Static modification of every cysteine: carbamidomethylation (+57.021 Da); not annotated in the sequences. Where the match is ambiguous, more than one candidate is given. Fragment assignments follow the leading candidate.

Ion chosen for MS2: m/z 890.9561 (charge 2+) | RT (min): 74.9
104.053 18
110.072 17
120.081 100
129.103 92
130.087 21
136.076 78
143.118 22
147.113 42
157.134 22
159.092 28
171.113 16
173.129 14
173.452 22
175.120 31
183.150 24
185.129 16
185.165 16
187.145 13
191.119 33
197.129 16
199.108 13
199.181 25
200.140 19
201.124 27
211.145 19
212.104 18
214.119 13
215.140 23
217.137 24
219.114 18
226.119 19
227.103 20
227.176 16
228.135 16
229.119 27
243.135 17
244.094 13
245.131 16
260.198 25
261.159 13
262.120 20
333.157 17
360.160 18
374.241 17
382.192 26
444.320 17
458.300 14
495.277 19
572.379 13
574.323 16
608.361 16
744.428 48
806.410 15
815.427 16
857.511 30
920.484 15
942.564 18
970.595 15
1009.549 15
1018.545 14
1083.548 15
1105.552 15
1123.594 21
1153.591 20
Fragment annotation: [(147.113, "y1+ +K"), (260.198, "y2+ +I"), (444.320, "y4+ +AI"), (572.379, "y5+ +Q"), (942.564, "y8+ +EQL"), (219.114, "b2+ +AF"), (333.157, "b3+ +N"), (129.103, "y1-H2O+"), (130.087, "y1-NH3+"), (191.119, "a2+"), (104.053, "immonium M"), (120.081, "immonium F")]
Rank 1: AFNFNNMEQLQAIIK
Estimated confidence: 90%
Molecular formula: C80H125N21O23S; Calculated mass: 1779.8978 Da; Mass error: -0.1 ppm; Peptide ends: one end was not made by the enzyme; Order not shown by the fragments: A1-F2, F4-M7, E8-L10, A12-I13

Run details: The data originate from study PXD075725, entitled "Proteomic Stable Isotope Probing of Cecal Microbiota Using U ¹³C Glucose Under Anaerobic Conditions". Sample details: organism: mouse cecal microbiota; treatment: 100% U-13C glucose labelling; medium: deoxygenated M9 medium with 0.3 g/L sodium thioglycolate; setting: anaerobic incubation. Cleavage enzyme: trypsin. Instrument and fragmentation method: Orbitrap Fusion Lumos, HCD.